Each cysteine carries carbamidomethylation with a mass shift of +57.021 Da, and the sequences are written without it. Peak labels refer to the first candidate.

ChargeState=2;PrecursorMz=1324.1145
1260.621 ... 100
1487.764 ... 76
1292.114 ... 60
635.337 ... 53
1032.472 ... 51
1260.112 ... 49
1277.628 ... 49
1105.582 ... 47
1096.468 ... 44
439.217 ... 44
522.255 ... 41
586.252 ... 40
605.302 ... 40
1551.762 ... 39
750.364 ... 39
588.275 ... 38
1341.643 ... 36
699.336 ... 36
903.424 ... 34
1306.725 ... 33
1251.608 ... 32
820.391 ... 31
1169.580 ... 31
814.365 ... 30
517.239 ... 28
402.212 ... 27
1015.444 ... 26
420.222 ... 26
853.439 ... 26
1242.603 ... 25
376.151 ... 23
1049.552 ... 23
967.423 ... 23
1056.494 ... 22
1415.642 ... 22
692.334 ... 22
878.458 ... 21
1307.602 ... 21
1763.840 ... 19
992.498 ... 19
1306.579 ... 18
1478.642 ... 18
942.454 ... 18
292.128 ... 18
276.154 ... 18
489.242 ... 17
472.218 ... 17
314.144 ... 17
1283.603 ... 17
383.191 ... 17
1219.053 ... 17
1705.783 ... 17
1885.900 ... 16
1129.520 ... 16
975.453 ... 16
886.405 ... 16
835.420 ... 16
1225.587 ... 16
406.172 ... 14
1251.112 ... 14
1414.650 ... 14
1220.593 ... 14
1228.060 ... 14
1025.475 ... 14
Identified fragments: 276.154 = y2, 314.144 = internal QNA, 376.151 = internal DLM[Oxidation], 383.191 = internal PIGD, 402.212 = b3-H2O, 406.172 = internal YQN, 420.222 = b3, 439.217 = y3, 517.239 = b4-NH3, 522.255 = y4-CH4SO, 586.252 = y4, 588.275 = b5-NH3, 605.302 = b5, 635.337 = y5-CH4SO, 692.334 = b6, 699.336 = y5, 750.364 = y6-CH4SO, 814.365 = y6, 820.391 = b7, 878.458 = y7-CH4SO, 903.424 = b8-CH4SO, 942.454 = y7, 967.423 = b8, 992.498 = y8-CH4SO, 1032.472 = b9-CH4SO, 1056.494 = y8, 1096.468 = b9, 1105.582 = y9-CH4SO, 1129.520 = b10-CH4SO, 1169.580 = y9, 1242.603 = b11-CH4SO, 1277.628 = y11-CH4SO, 1292.114 = prec-CH4SO^2, 1341.643 = y11, 1414.650 = b13-CH4SO, 1415.642 = b13-CH4SO 13C, 1478.642 = b13, 1487.764 = y13-CH4SO, 1551.762 = y13, 1705.783 = b15, 1763.840 = y15-CH4SO
Rank 1: KYQNASQM[Oxidation]EPIGDLNKDLM[Oxidation]YEK 0.99
Elemental formula: C113H179N29O40S2; Mass error: -6.1 ppm; Intensity explained: 70%; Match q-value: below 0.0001; Source protein: Esterase (Fjoh_0827, A5FLR2); Location: 355-376; Taxon: Flavobacterium johnsoniae; Order taken from the database: K1-Q3, N4-A5, P10-I11, G12-D13, E21-K22

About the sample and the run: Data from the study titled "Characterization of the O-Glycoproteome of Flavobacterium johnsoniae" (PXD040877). Taxon: Flavobacterium johnsoniae UW101. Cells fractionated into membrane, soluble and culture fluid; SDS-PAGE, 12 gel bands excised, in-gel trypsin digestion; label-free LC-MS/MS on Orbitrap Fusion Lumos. Conditions of this sample: strain: UW101; material: soluble fraction; extract: SDS-PAGE gel bands, trypsin digest. Digestion: trypsin. Instrument used: Orbitrap Fusion Lumos.